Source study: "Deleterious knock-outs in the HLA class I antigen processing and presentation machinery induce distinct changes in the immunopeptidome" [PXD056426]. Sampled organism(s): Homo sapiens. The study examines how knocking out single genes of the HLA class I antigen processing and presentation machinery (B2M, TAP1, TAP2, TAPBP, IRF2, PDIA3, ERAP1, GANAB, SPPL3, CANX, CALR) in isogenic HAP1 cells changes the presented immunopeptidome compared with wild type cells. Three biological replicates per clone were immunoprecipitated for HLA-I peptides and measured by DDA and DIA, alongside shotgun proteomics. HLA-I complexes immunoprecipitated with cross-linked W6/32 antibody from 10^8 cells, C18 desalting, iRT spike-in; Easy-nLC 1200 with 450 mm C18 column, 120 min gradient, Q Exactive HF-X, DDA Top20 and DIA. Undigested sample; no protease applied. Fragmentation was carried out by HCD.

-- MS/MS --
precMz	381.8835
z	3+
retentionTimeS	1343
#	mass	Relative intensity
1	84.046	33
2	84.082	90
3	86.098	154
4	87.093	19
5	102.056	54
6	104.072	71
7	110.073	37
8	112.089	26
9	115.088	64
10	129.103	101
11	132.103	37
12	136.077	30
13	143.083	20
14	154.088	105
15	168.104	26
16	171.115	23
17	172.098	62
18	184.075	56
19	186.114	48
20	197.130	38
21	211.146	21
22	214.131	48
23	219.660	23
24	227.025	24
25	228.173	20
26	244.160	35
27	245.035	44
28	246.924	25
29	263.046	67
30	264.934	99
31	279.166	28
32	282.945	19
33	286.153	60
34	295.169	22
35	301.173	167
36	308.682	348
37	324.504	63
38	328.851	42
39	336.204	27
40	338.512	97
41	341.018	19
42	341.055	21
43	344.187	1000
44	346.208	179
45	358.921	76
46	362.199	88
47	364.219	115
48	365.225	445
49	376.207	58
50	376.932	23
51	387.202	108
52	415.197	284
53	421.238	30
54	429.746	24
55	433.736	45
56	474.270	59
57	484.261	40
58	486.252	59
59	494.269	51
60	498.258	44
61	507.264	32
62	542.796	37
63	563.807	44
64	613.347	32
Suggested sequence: REEVRGREL, probability 99%
Formula: C46H82N18O16
Calculated monoisotopic mass: 1142.6156 Da
Precursor error: +11.4 ppm
Cleavages seen: 5 of 8
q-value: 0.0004
From protein: Lamin-B1 (LMNB1, P20700)
Protein positions: 67-75
Observed mass: 1142.629 Da
Order not shown by the fragments: V4-R5, G6-E8
Annotation:
- imm E-H2O, 84.046
- imm L/I, 86.098
- imm E, 102.056
- imm R-NH3, 112.089
- y(1), 132.103
- b(2), 286.153
- y(6) 2+, 365.225
- precursor-NH3 3+, 376.207
- a(3), 387.202
- b(3), 415.197
- y(7)-NH3 2+, 421.238
- y(7) 2+, 429.746
- b(7)-NH3 2+, 433.736
- y(4), 474.270
- y(8) 2+, 494.269
- b(8)-NH3 2+, 498.258
- y(5)-NH3, 613.347